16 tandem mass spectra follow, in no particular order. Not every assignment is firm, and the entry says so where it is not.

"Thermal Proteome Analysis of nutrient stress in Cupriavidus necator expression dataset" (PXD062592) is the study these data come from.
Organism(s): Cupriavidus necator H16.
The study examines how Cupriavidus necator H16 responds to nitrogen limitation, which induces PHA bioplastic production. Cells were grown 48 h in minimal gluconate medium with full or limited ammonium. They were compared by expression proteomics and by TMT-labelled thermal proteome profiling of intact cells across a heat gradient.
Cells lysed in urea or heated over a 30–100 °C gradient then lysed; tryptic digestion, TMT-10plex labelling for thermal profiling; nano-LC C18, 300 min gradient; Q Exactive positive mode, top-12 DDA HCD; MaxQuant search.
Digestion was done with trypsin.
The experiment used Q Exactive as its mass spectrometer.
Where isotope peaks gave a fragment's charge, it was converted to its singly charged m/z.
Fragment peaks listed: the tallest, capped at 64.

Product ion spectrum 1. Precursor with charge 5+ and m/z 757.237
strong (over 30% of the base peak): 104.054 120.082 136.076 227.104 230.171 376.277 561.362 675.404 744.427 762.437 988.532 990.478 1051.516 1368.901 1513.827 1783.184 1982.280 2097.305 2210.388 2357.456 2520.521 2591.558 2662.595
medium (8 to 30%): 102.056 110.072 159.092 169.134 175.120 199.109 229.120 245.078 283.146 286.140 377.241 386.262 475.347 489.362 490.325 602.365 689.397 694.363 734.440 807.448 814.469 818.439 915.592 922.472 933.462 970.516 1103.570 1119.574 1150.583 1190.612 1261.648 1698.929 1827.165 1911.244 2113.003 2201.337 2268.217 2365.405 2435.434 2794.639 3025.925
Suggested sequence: [TMT6plex]-FLANSPEMAAYFLDAQGK[TMT6plex]PK[TMT6plex]PAGTVLK[TMT6plex] picked at isotope +1 (99%)
Formula: C164[13C]16H286N36[15N]4O45S
Calculated mass: 3780.1460 Da
Explained intensity: 73%
Order not shown by the fragments: P6-E7, G17-K18, P19-V25
Peak labels:
102.06 imm E
104.05 imm M
120.08 imm F
136.08 imm Y
199.11 int(PE-CO)
227.10 int(PE)
229.12 int(LD)
230.17 whole tag
376.28 y1
377.24 b1
489.36 y2
490.33 b2
561.36 b3
675.40 b4
734.44 a5
744.43 b5-H2O
762.44 b5
970.52 b7-H2O
988.53 b7
1119.57 b8
1190.61 b9
1261.65 b10
1368.90 y9
1783.18 y11
1911.24 y12
1982.28 y13
2097.31 y14
2210.39 y15
2357.46 y16
2520.52 y17
2591.56 y18
2662.60 y19

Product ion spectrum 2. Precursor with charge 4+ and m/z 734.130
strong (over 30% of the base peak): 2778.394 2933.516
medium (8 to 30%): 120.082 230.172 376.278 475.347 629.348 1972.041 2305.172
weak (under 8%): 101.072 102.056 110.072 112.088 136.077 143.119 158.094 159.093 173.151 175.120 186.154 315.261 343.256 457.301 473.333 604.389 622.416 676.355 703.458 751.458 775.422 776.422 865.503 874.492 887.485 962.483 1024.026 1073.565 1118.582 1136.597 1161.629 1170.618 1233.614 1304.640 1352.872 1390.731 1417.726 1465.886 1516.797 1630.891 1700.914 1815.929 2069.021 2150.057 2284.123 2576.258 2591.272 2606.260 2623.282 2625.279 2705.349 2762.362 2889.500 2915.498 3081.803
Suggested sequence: [TMT6plex]-LNGDFADRDAIVLGGSTDNEFVK[TMT6plex] and a sodium ion in place of a proton (+21.982 Da), position not fixed by the fragments (90%)
Peak labels:
102.06 imm E
112.09 imm R-NH3
120.08 imm F
230.17 whole tag
315.26 a1
343.26 b1
376.28 y1
457.30 b2
475.35 y2
622.42 y3
629.35 b4
751.46 y4
776.42 b5
865.50 y5
962.48 b7
1118.58 b8
1233.61 b9
1304.64 b10
1417.73 b11
1516.80 b12
1700.91 y14
1815.93 y15
1972.04 y16
2069.02 b18
2305.17 y19
2591.27 y22
2933.52 precursor

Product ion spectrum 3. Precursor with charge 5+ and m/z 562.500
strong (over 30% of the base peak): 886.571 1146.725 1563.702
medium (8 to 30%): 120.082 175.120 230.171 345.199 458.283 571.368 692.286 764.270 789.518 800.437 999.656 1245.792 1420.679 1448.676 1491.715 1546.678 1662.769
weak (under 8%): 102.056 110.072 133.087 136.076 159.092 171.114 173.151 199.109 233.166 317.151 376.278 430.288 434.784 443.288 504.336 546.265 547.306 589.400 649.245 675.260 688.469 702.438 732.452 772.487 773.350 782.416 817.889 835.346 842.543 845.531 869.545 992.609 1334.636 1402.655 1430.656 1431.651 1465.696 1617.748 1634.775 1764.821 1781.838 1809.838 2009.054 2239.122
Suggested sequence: no reliable match

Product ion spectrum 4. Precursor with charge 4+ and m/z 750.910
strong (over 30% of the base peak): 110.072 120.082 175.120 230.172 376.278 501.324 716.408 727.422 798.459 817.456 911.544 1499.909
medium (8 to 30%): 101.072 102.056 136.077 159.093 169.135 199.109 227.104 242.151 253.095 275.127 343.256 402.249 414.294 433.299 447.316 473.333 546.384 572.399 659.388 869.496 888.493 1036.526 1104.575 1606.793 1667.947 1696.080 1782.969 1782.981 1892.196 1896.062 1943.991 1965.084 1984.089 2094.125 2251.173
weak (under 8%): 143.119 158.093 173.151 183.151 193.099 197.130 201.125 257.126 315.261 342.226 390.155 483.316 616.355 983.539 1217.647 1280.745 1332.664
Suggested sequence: [TMT6plex]-IASPEALQQLLHHDLSEATGGTVQVR picked at isotope +1 (98%)
Formula: C127[13C]4H216N37[15N]O42
Calculated mass: 2998.6039 Da
Explained intensity: 72%
Order not shown by the fragments: P4-E5, Q8-L10, S16-E17, G21-V23, Q24-V25
Peak labels:
101.07 imm Q
102.06 imm E
110.07 imm H
158.09 y1-NH3
175.12 y1
199.11 int(PE-CO)
201.13 int(LS)
227.10 int(PE)
230.17 whole tag
242.15 int(LQ)
253.10 int(HD)
257.13 int(QQ)
275.13 int(HH)
315.26 a1
343.26 b1
390.16 int(HHD)
402.25 y3
414.29 b2
473.33 a3
483.32 b3-H2O
501.32 b3
659.39 y6
716.41 y7
727.42 b5
798.46 b6
817.46 y8
888.49 y9
911.54 b7
983.54 b16-NH3++
1036.53 y19-NH3++
1104.58 y11
1217.65 y12
1280.75 b10
1606.79 y15
1667.95 b13
1782.97 b14
1896.06 b15
1943.99 y18-NH3
1965.08 b16-H2O
2094.13 b17-H2O

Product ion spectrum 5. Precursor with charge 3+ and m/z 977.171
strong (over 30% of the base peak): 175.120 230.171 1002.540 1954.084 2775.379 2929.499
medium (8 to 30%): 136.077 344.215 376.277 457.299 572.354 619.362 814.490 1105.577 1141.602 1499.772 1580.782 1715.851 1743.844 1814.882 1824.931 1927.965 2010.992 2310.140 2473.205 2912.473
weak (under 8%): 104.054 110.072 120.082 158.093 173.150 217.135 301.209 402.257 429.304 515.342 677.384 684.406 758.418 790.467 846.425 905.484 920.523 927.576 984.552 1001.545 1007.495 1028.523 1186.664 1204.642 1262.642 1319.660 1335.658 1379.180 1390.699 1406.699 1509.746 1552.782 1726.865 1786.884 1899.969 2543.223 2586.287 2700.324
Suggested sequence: [TMT6plex]-NLYGLEGEVPEGAYAIPFGEANIVR with a sodium ion in place of a proton (+21.982 Da); the site is not settled (90%)
Peak labels:
120.08 imm F
136.08 imm Y
158.09 y1-NH3
175.12 y1
230.17 whole tag
344.22 b1
429.30 a2
457.30 b2
572.35 y5
677.38 b4
758.42 y7
790.47 b5
905.48 y8
1002.54 y9
1105.58 b8
1186.66 y11
1204.64 b9
1509.75 b12
1552.78 a13
1580.78 b13
1715.85 a14
1743.84 b14
1786.88 a15
1814.88 b15
1824.93 y17
1899.97 a16
1927.97 b16
2010.99 y19
2310.14 y22
2473.21 y23
2543.22 b22
2586.29 y24
2929.50 precursor

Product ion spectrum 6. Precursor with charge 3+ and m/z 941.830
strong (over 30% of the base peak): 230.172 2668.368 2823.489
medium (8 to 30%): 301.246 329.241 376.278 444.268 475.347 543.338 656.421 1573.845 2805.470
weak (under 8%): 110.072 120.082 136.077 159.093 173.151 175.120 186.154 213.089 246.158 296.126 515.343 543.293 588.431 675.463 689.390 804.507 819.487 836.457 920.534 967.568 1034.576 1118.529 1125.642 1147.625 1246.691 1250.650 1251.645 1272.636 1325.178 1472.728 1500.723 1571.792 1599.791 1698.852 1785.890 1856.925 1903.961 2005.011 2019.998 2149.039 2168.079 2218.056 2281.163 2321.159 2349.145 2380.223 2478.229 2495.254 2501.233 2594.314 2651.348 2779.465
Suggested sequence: [TMT6plex]-VDVIYTNTDNNVVSAYESLVK[TMT6plex] plus a sodium ion in place of a proton (+21.982 Da), site not determined (90%)
Peak labels:
136.08 imm Y
230.17 whole tag
301.25 a1
329.24 b1
376.28 y1
444.27 b2
475.35 y2
515.34 a3
543.34 b3
588.43 y3
656.42 b4
675.46 y4
804.51 y5
819.49 b5
920.53 b6
967.57 y6
1034.58 b7
1125.64 y8
1272.64 b9
1472.73 a11
1500.72 b11
1571.79 a12
1599.79 b12
1698.85 b13
1785.89 b14
1856.93 b15
1903.96 y15
2005.01 y16
2020.00 b16
2149.04 b17
2168.08 y17
2218.06 b18-H2O
2281.16 y18
2321.16 a19
2349.15 b19
2380.22 y19
2478.23 y20-NH3
2495.25 y20
2823.49 precursor

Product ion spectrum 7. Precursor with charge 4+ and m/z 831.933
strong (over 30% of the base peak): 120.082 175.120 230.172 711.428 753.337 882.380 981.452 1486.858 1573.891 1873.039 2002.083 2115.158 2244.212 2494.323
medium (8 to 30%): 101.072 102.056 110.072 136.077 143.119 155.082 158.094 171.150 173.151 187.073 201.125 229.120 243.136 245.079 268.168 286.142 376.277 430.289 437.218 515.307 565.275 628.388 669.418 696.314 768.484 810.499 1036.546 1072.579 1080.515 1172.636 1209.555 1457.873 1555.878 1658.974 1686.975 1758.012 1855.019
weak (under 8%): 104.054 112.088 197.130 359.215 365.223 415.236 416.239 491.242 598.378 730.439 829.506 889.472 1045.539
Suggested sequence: [TMT6plex]-EGVITVEDGK[TMT6plex]SLADELEVVEGMQFDR picked at isotope +1 (99%)
Formula: C138[13C]8H237N33[15N]2O50S
Calculated mass: 3322.7008 Da
Explained intensity: 77%
Order not shown by the fragments: T5-D8, G9-K10, F24-D25
Peak labels:
101.07 imm Q
102.06 imm E
104.05 imm M
112.09 imm R-NH3
120.08 imm F
158.09 y1-NH3
175.12 y1
187.07 int(AD)
201.13 int(TV)
229.12 int(VE)
230.17 whole tag
243.14 int(EL)
245.08 int(ED)
286.14 int(VEG)
359.22 b1
416.24 b2
437.22 y3
515.31 b3
565.28 y4
628.39 b4
696.31 y5
711.43 b5-H2O
753.34 y6
810.50 b6-H2O
882.38 y7
981.45 y8
1072.58 b8
1080.52 y9
1209.56 y10
1486.86 b10
1555.88 b11-H2O
1573.89 b11
1658.97 a12
1686.98 b12
1758.01 b13
1855.02 b14-H2O
1873.04 b14
2002.08 b15
2115.16 b16
2244.21 b17

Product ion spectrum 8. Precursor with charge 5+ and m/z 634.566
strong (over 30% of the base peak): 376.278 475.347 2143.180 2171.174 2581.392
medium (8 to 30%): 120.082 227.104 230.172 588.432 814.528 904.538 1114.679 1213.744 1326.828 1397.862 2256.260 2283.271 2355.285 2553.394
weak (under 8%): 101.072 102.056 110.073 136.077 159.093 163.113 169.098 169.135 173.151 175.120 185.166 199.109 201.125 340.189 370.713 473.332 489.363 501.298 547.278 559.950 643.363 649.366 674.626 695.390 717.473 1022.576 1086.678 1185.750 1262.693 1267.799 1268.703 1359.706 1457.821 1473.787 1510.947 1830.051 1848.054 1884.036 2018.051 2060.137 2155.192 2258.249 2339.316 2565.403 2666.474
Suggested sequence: [TMT6plex]-MADK[TMT6plex]PLVLALANPNPEIAPELVK[TMT6plex] with a calcium ion in place of two protons (+37.947 Da) (unlocalised) (90%)
Peak labels:
102.06 imm E
169.10 int(AP)
199.11 int(PE-CO)
227.10 int(PE)
230.17 whole tag
340.19 int(PEL)
376.28 y1
475.35 y2
501.30 b5++
547.28 b3
588.43 y3
717.47 y4
814.53 y5
904.54 b4
1086.68 a6
1114.68 b6
1185.75 a7
1213.74 b7
1262.69 y9
1326.83 b8
1359.71 y10-NH3
1397.86 b9
1473.79 y11
1510.95 b10
2143.18 a16
2171.17 b16
2355.29 b18
2553.39 a20
2581.39 b20

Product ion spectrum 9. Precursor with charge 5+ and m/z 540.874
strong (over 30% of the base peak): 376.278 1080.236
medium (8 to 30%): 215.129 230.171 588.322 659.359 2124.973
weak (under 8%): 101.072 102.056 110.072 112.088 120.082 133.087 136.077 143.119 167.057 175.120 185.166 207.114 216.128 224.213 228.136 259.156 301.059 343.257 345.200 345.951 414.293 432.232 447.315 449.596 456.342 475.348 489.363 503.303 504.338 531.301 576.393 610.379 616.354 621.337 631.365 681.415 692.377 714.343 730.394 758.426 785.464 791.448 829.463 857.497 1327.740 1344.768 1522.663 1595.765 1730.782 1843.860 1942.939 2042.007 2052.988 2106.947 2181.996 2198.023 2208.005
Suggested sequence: [TMT6plex]-DSVGAVVLGEYEHISEGDTVK[TMT6plex] with a calcium ion in place of two protons (+37.947 Da) (unlocalised) (90%)
Peak labels:
102.06 imm E
110.07 imm H
136.08 imm Y
228.14 int(VGA)
230.17 whole tag
345.20 b1
376.28 y1
432.23 b2
475.35 y2
503.30 a3
531.30 b3
576.39 y3
588.32 b4
631.37 a5
659.36 b5
758.43 b6
857.50 b7
1730.78 y13
1843.86 y14
1942.94 y15
2042.01 y16
2106.95 b18-H2O
2124.97 b18
2208.01 b19-H2O

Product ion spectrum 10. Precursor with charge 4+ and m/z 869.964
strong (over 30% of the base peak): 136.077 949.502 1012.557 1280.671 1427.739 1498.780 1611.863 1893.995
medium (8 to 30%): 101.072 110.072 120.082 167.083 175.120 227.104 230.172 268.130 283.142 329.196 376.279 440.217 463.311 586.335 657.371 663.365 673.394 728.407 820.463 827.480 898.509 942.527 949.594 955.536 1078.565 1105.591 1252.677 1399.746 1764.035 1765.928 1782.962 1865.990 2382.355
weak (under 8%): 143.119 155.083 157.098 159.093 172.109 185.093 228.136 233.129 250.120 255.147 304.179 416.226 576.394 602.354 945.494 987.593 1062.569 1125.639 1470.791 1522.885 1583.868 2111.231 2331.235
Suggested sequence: [TMT6plex]-QMLAFEPPHFALPGQPSTATLGGAVAAGLSGPR picked at isotope +1 (98%)
Formula: C154[13C]4H248N41[15N]O44S
Calculated mass: 3474.8285 Da
Explained intensity: 77%
Order not shown by the fragments: Q1-L3, P7-H9, P13-G14, P16-T20, G28-L29, G31-P32
Peak labels:
101.07 imm Q
110.07 imm H
120.08 imm F
155.08 int(PG)
157.10 int(PS-CO)
167.08 int(PS-H2O)
175.12 y1
185.09 int(PS)
227.10 int(EP)
228.14 int(LGG)
230.17 whole tag
255.15 y2-NH3
283.14 int(PGQ)
329.20 y3
416.23 y4
586.34 y6
602.35 b3
657.37 y7
663.37 int(PPHFAL)
673.39 b4
728.41 y8
820.46 b5
827.48 y9
898.51 y10
949.50 b6
955.54 y11
1012.56 y12
1125.64 y13
1252.68 a9
1280.67 b9
1399.75 a10
1427.74 b10
1470.79 a11
1498.78 b11
1583.87 a12
1611.86 b12
1765.93 b14
1865.99 a15
1894.00 b15

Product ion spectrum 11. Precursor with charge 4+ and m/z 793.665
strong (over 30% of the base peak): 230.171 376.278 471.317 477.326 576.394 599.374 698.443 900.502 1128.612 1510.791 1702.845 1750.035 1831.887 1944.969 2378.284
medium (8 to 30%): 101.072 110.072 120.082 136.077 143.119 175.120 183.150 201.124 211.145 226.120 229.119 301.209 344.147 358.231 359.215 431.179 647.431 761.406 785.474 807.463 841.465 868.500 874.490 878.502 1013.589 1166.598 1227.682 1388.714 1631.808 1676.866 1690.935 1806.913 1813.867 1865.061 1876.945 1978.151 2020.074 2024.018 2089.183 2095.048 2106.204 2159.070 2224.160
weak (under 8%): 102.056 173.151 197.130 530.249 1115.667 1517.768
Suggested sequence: [TMT6plex]-AGLQVSDLDVIEANEAFAAQAC[Carbamidomethyl]AVTK[TMT6plex] + a sodium ion in place of a proton (+21.982 Da) (site open) (90%)
Peak labels:
101.07 imm Q
102.06 imm E
120.08 imm F
201.12 int(VT)
229.12 int(DL)
230.17 whole tag
301.21 b1
344.15 int(DLD)
358.23 b2
376.28 y1
431.18 int(SDLD)
471.32 b3
477.33 y2
576.39 y3
599.37 b4
647.43 y4
698.44 b5
785.47 b6
807.46 y5
878.50 y6
900.50 b7
1013.59 b8
1128.61 b9
1227.68 b10
1517.77 y12
1631.81 y13
1702.85 y14
1813.87 y15-H2O
1831.89 y15
1876.95 b16
1944.97 y16
2024.02 b17
2095.05 b18
2159.07 y18

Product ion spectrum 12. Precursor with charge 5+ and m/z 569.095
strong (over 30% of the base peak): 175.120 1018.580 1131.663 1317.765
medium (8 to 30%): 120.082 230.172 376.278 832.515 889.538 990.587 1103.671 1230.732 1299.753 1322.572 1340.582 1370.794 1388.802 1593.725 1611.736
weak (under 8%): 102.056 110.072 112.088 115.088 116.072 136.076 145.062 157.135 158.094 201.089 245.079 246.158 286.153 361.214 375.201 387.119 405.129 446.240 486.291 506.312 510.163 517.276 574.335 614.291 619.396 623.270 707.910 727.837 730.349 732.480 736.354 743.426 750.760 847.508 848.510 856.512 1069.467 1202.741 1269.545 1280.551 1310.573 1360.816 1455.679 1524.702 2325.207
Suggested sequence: [TMT6plex]-MNK[TMT6plex]GELVSAIAAEAELSNAAAER plus a calcium ion in place of two protons (+37.947 Da), site not determined (90%)
Peak labels:
102.06 imm E
112.09 imm R-NH3
158.09 y1-NH3
175.12 y1
201.09 int(AE)
230.17 whole tag
286.15 y2-H2O
361.21 b1
375.20 y3
446.24 y4
517.28 y5
614.29 y6-NH3
832.52 b3
889.54 b4
990.59 a5
1018.58 b5
1069.47 y10
1103.67 a6
1131.66 b6
1202.74 a7
1230.73 b7
1269.55 y12
1299.75 b8-H2O
1317.77 b8
1322.57 y13-H2O
1340.58 y13
1360.82 a9
1370.79 b9-H2O
1388.80 b9
1524.70 y15
1593.73 y16-H2O
1611.74 y16
2325.21 b18

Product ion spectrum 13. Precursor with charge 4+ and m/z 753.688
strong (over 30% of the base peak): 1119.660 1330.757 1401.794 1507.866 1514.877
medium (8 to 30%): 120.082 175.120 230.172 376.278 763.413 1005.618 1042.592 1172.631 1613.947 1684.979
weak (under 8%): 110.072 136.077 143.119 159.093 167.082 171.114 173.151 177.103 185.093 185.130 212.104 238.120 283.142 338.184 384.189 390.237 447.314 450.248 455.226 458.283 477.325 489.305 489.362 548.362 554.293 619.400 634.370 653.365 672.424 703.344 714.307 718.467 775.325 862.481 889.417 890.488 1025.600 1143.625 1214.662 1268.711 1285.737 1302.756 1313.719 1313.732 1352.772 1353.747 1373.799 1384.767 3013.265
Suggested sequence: [TMT6plex]-KFVGDNPNAIVAIATPSAQAVVAATK[TMT6plex] (60%) / K[TMT6plex]FVGDNPNAIVAIATPSAQAVVAATK[TMT6plex] (25%)
Localization is not certain.
Peak labels, assuming the first:
120.08 imm F
230.17 whole tag
376.28 y1
477.33 y2
548.36 y3
619.40 y4
718.47 y5
862.48 b15-NH3++
890.49 b6
1172.63 b9

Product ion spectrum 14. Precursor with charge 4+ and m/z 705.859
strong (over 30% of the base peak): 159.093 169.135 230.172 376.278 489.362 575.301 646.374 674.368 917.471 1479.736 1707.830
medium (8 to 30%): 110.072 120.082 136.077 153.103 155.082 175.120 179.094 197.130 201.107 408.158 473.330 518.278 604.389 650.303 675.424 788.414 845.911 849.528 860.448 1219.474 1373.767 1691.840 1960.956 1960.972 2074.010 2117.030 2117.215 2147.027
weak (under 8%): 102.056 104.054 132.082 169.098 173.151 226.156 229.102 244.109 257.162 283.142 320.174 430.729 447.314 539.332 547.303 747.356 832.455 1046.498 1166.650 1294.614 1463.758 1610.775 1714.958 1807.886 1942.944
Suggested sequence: [TMT6plex]-SGGSGVWGPVPMPANAALNDADLK[TMT6plex], carrying a potassium ion in place of a proton (+37.956 Da) at an undetermined site (90%)
Peak labels:
104.05 imm M
155.08 int(GP)
159.09 imm W
169.10 int(PA)
169.14 int(PV-CO)
197.13 int(PV)
201.11 int(PM-CO)
229.10 int(PM)
230.17 whole tag
244.11 int(WG)
283.14 int(PAN)
376.28 y1
489.36 y2
518.28 b4
547.30 a5
575.30 b5
604.39 y3
646.37 a6
674.37 b6
675.42 y4
832.46 a7
845.91 y14-NH3++
860.45 b7
917.47 b8
1294.61 y10-NH3
1479.74 y12
1610.78 y13
1707.83 y14
1942.94 y17-H2O
1960.97 y17
2147.03 y18

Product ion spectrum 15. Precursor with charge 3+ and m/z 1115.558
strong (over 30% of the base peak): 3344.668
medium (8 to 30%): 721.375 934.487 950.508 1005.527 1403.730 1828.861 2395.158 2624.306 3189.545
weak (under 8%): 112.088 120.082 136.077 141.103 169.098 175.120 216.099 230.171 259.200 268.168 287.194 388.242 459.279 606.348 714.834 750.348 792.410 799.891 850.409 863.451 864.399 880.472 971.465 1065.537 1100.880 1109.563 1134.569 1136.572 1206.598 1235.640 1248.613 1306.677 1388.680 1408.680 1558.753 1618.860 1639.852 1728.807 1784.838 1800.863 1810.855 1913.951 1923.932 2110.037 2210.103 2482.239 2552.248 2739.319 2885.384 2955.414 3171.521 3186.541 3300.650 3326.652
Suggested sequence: [TMT6plex]-GTAFDAAAAEGGSAAVETLPAVADAGVSQFVSR + a sodium ion in place of a proton (+21.982 Da) (site open) (90%)
Peak labels:
112.09 imm R-NH3
120.08 imm F
141.10 int(PA-CO)
169.10 int(PA)
175.12 y1
216.10 int(SQ)
230.17 whole tag
259.20 a1
268.17 int(PAV)
287.19 b1
388.24 b2
459.28 b3
606.35 b4
721.38 b5
792.41 b6
863.45 b7
934.49 b8
950.51 y9
1005.53 b9
1065.54 y10
1109.56 precursor-H2O+++
1134.57 b10
1136.57 y11
1235.64 y12
1248.61 b12
1306.68 y13
1388.68 b14-H2O
1403.73 y14
1800.86 a18
1810.86 b18-H2O
1828.86 b18
1923.93 b19-H2O
2110.04 b21
2395.16 b24
2482.24 y26
2624.31 y28
2739.32 y29
3344.67 precursor

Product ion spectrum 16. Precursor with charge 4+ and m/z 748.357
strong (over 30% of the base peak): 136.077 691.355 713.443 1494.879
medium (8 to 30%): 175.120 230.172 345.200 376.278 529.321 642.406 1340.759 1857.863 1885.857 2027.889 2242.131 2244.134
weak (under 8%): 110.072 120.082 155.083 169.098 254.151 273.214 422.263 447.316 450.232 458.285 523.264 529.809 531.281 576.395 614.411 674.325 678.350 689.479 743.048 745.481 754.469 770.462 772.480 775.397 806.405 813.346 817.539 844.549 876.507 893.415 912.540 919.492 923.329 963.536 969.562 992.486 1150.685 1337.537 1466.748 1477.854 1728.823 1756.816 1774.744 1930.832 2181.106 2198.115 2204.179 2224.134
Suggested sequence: [TMT6plex]-DLALAYSPGVAAAC[Carbamidomethyl]EEIVSDPANSFR and a calcium ion in place of two protons (+37.947 Da), position not fixed by the fragments (90%)
Peak labels:
120.08 imm F
136.08 imm Y
155.08 int(PG)
169.10 int(PA)
175.12 y1
230.17 whole tag
254.15 int(PGV)
345.20 b1
458.29 b2
523.26 y4
529.32 b3
614.41 a4
642.41 b4
674.33 y6-NH3
691.36 y6
713.44 b5
876.51 b6
893.42 y8
963.54 b7
992.49 y9
1340.76 b12-H2O
1728.82 a15
1756.82 b15
1774.74 y16
1857.86 a16
1885.86 b16
1930.83 y18
2027.89 y19